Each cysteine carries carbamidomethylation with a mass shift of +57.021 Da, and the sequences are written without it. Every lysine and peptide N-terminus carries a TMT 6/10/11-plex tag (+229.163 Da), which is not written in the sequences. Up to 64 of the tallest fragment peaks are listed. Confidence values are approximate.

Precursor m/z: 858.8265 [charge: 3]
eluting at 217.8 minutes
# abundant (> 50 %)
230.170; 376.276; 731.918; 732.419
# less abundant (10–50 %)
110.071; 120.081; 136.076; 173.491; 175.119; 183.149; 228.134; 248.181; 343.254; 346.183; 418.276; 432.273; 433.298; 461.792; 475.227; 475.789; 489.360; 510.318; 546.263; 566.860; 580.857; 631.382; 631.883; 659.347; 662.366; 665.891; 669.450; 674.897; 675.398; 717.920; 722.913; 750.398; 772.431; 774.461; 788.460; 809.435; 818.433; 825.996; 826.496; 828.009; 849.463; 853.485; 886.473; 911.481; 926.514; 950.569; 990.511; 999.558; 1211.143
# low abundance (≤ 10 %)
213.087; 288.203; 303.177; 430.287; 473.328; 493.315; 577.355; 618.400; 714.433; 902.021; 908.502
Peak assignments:
120.08 immonium F
175.12 y1
230.17 cleaved tag
346.18 y3
432.27 b3²⁺
475.23 y4
475.79 b4²⁺
546.26 y5
580.86 b6²⁺
631.38 b7²⁺
631.88 b7²⁺+i
659.35 y6
665.89 b8-H2O²⁺
674.90 b8²⁺
675.40 b8²⁺+i
722.91 b9-H2O²⁺
731.92 b9²⁺
732.42 b9²⁺+i
772.43 y7
788.46 b10²⁺
886.47 y8
902.02 b12²⁺
950.57 b4
999.56 y9
Best candidate: EKFSPLTSNLINLLAENGR (0.99)
Mods: only the fixed ones | Chemical formula: C109[13C]8H194N28[15N]2O34 | Intensity explained: 52% | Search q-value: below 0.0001 | Neutral mass: 2573.458 Da | Stretches of unproven order: E1-F3, P5-L6, N17-G18

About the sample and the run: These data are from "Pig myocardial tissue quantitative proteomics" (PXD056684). Sampled organism(s): Sus scrofa domesticus. Experimental condition: strain: Large White; material: myocardial tissue. Protease: trypsin. Spectra were recorded on Orbitrap Fusion using HCD fragmentation.